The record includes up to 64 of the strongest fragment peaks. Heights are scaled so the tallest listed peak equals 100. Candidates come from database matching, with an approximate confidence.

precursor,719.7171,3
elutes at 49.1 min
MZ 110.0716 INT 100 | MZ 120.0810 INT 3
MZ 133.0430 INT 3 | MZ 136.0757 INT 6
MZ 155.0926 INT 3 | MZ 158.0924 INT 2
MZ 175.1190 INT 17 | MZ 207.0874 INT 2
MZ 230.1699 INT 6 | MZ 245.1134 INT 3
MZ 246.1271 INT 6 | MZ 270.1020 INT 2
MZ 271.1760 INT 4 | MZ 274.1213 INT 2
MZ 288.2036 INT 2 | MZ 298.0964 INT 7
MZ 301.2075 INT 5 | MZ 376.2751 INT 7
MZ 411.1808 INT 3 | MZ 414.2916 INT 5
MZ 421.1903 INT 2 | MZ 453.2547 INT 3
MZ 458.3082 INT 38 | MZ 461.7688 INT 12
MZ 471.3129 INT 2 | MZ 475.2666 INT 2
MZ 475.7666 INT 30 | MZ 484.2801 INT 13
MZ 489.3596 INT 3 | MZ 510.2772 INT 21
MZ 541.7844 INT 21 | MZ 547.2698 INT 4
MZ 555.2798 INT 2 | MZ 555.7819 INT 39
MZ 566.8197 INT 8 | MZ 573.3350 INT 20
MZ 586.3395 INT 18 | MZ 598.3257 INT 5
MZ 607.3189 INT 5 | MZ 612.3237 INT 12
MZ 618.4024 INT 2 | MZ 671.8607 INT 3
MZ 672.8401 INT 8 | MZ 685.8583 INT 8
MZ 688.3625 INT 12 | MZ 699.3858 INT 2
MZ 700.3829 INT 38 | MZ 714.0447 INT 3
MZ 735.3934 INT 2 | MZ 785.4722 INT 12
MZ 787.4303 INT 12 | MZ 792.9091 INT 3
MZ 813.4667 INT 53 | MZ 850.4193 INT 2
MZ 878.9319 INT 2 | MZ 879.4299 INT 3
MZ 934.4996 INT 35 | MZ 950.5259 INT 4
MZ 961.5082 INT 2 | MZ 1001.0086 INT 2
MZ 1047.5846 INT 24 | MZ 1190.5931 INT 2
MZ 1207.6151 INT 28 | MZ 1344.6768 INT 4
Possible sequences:
1) (tmt)-AIGDNLHC(cam)IFVDN(deam)GLLR (prob. 0.99)
Monoisotopic mass: 2156.1251 Da
Observed mass: 2156.129 Da
Order taken from the database: none
Interpreted peaks: 110.0716: imm. H; 120.0810: imm. F; 133.0430: imm. C(cam); 158.0924: y1-NH3; 175.1190: y1; 230.1699: cleaved tag; 246.1271: internal C(cam)I-CO; 270.1020: internal HC(cam)-CO; 271.1760: y2-NH3; 274.1213: internal C(cam)I; 288.2036: y2; 298.0964: internal HC(cam); 301.2075: b1; 411.1808: internal LHC(cam); 414.2916: b2; 421.1903: internal C(cam)IF; 458.3082: y4; 471.3129: b3; 475.7666: b7++; 547.2698: b8-NH3++; 555.7819: b8++; 573.3350: y5; 586.3395: b4; 612.3237: b9++; 672.8401: y11++; 685.8583: b10++; 688.3625: y6; 700.3829: b5; 714.0447: prec-NH3+++; 735.3934: b11++; 785.4722: a6; 787.4303: y7; 792.9091: b12++; 813.4667: b6; 850.4193: b13++; 878.9319: b14++; 879.4299: b14++ isotope; 934.4996: y8; 950.5259: b7; 1047.5846: y9; 1190.5931: y10-NH3; 1207.6151: y10; 1344.6768: y11

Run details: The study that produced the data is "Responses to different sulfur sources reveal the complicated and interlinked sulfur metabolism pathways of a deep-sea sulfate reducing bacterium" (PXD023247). The sample was sourced from Oceanidesulfovibrio marinus. Recorded for this sample: run type: fraction series; strain: CS1; material: cells. The proteins had been digested by trypsin. The fragmentation method was HCD, and the measurements were made on Q Exactive Plus.